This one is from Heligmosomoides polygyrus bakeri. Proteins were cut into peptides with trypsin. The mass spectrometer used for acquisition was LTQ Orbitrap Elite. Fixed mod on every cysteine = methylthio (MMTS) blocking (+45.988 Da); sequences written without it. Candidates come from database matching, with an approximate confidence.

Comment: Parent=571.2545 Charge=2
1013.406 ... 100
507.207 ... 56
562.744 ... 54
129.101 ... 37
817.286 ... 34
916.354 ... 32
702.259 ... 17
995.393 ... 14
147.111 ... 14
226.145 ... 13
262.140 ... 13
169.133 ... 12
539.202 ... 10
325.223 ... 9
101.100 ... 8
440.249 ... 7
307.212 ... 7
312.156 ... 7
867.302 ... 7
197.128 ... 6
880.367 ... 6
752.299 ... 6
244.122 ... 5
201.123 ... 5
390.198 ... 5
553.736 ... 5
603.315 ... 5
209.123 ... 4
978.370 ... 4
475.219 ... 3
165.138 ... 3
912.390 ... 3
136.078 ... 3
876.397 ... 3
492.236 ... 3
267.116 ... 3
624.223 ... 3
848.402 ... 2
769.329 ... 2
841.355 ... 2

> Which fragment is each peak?
147.111 [y1] | 262.140 [y2] | 390.198 [y3] | 702.259 [y5] | 817.286 [y6] | 916.354 [y7] | 1013.406 [y8] | 507.207 [y8(2+)] | 325.223 [b3] | 440.249 [b4] | 603.315 [b5] | 880.367 [b7] | 995.393 [b8] | 129.101 [y1-H2O] | 307.212 [b3-H2O] | 978.370 [b8-NH3] | 562.744 [precursor-NH3(2+)] | 169.133 [PV-CO internal] | 197.128 [PV internal] | 312.156 [PVD internal] | 475.219 [PVDY internal] | 136.078 [immonium Y]

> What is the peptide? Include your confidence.
KPVDYCQDK
Reliability: very high, 99%

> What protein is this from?
ShKT domain-containing protein (HPBE_LOCUS25670, A0A183GSK1), residues 25 to 33.

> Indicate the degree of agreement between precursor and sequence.
m/z (calc) = 571.2545; error = +0.1 ppm.